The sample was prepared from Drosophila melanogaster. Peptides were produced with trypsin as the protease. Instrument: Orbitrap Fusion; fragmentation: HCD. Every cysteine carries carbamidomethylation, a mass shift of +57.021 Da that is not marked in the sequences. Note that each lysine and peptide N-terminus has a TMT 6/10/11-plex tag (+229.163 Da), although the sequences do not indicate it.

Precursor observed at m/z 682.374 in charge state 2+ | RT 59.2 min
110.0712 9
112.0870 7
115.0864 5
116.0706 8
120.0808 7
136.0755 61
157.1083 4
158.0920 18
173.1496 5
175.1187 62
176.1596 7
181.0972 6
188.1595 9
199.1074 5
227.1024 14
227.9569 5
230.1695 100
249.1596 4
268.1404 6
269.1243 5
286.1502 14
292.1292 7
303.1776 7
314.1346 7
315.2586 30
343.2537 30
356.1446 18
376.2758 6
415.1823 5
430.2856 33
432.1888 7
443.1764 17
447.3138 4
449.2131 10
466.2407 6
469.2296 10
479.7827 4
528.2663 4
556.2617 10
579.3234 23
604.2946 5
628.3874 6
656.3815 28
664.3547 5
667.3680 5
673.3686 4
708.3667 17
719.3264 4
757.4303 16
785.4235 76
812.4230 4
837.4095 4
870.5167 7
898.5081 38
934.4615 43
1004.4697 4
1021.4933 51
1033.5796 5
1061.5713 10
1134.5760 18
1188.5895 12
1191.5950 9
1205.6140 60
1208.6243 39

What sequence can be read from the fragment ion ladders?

The uncharged mass of the precursor at m/z 682.374 (2+) is 1362.733 Da.

y series (read from the C-terminus; start 19.018, water plus a proton):
y1 175.1187: +156.1009 = R
y2 303.1776: +128.0589 = Q
y3 466.2407: +163.0631 = Y
y4 579.3234: +113.0827 = L/I
y5 708.3667: +129.0433 = E
y6 837.4095: +129.0428 = E
y7 934.4615: +97.0520 = P
y8 1021.4933: +87.0318 = S
Last y -> MH+ (whole peptide): 342.25 = L/I with the terminal +229.16

Starting from a proton (1.007), the b series reads from the N-terminus:
b1 343.2537: +342.2464 = L/I with the terminal +229.16
b2 430.2856: +87.0319 = S
b4 656.3815: +226.0959 = tentatively E + P, order unknown
b5 785.4235: +129.0420 = E
b6 898.5081: +113.0846 = L/I
b7 1061.5713: +163.0632 = Y
MH+ - H2O - last b ion: 284.16 = tentatively Q + R, order unknown

Match: ISPEELYQR, calculated mass 1362.735 Da. These steps cannot tell L from I.

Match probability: 0.99
Fragment assignments:
112.0870: R-NH3 immonium
136.0755: Y immonium
157.1083: y1-H2O
158.0920: y1-NH3
175.1187: y1
199.1074: internal PE-CO
227.1024: internal PE
230.1695: intact tag
286.1502: y2-NH3
292.1292: internal YQ
303.1776: y2
314.1346: internal SPE
315.2586: a1
343.2537: b1
356.1446: internal PEE
430.2856: b2
443.1764: internal SPEE
449.2131: y3-NH3
466.2407: y3
469.2296: internal PEEL
579.3234: y4
628.3874: a4
656.3815: b4
673.3686: parent-H2O++
708.3667: y5
757.4303: a5
785.4235: b5
837.4095: y6
870.5167: a6
898.5081: b6
934.4615: y7
1004.4697: y8-NH3
1021.4933: y8
1033.5796: a7
1061.5713: b7